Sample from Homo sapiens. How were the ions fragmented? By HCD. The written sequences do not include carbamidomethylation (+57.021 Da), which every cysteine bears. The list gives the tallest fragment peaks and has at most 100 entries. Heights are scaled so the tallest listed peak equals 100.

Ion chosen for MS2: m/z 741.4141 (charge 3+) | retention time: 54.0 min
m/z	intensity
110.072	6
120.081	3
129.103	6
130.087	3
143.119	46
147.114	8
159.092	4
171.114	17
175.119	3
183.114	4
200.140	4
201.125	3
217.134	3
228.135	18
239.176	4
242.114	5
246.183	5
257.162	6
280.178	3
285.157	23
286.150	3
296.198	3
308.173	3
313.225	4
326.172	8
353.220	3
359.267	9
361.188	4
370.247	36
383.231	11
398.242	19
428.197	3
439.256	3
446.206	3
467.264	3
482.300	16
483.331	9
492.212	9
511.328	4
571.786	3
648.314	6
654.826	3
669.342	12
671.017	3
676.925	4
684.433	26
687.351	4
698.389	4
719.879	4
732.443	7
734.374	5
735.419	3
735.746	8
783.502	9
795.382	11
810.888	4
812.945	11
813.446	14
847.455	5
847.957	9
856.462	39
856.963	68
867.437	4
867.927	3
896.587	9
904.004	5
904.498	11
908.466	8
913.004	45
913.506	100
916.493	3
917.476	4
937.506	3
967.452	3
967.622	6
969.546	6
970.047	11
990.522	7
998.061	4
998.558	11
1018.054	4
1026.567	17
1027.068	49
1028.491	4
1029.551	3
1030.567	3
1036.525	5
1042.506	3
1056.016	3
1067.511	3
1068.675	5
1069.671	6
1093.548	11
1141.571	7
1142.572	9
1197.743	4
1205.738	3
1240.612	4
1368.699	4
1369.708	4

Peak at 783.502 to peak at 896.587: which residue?
Gap of 113.085 observed, consistent with residue mass 113.084 for leucine or isoleucine (L/I).

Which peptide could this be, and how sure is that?
* GLGGIISCGTTHTALVPLDLVK	99%

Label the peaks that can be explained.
[(147.114, "y1"), (246.183, "y2"), (359.267, "y3"), (684.433, "y6"), (783.502, "y7"), (896.587, "y8"), (967.622, "y9"), (1068.675, "y10"), (1205.738, "y11"), (812.945, "y15++"), (856.462, "y16++"), (913.004, "y17++"), (969.546, "y18++"), (998.061, "y19++"), (1026.567, "y20++"), (171.114, "b2"), (228.135, "b3"), (285.157, "b4"), (398.242, "b5"), (511.328, "b6"), (129.103, "y1-H2O"), (130.087, "y1-NH3"), (847.455, "y16-H2O++"), (904.004, "y17-H2O++"), (904.498, "y17-NH3++"), (1018.054, "y20-NH3++"), (654.826, "b14-H2O++"), (143.119, "a2"), (200.140, "a3"), (257.162, "a4"), (370.247, "a5"), (483.331, "a6"), (735.419, "p-H2O+++"), (735.746, "p-NH3+++"), (183.114, "int. IS-H2O"), (201.125, "int. IS"), (326.172, "int. PLD"), (439.256, "int. PLDL"), (110.072, "imm. H"), (813.446, "y15++ iso1"), (847.957, "y16-H2O++ iso1"), (856.963, "y16++ iso1"), (970.047, "y18++ iso1"), (1069.671, "y10 iso1")]